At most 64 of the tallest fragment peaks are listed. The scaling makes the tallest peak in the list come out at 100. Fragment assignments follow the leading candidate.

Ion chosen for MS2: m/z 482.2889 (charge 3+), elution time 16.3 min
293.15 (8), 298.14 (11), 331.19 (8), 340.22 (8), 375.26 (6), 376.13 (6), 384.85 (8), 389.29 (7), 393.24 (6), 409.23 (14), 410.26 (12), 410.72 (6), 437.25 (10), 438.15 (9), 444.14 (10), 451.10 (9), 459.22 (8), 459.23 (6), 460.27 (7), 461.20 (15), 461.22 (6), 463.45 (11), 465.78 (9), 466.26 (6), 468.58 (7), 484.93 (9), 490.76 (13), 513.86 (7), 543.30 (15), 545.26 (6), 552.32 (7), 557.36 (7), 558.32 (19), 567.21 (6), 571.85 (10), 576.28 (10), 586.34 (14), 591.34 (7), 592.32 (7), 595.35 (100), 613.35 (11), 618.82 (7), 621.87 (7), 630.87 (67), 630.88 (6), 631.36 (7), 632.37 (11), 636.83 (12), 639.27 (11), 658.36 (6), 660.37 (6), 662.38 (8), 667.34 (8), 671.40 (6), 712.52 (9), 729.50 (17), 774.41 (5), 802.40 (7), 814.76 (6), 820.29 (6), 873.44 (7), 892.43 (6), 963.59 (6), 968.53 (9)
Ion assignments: 595.35 is y11(2+); 630.87 is y12(2+); 729.50 is y7; 461.20 is internal APEY; 586.34 is y11-H2O(2+); 298.14 is internal APE; 968.53 is b10-H2O; 621.87 is y12-H2O(2+); 963.59 is y9
Candidate sequences:
- ALAPEYAKAAAKLK - 0.90
Chemical formula: C67H113N17O18
Theoretical neutral mass: 1443.8449 Da
Mass error: -0.1 ppm
Bond coverage: 4 of 13
Taxon: Mus musculus
Observed mass: 1443.845 Da
Order taken from the database: A1-L2, P4-E5, Y6-A7, K8-K14

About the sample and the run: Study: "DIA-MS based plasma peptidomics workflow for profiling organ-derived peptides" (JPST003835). Biological source: Mus musculus. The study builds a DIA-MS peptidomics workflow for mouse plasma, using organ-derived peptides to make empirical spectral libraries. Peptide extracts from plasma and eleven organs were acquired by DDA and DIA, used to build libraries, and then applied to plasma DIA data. Experimental condition: material: pancreas; extract: endogenous peptide extract. No protease was added before measurement. The instrument was timsTOF HT.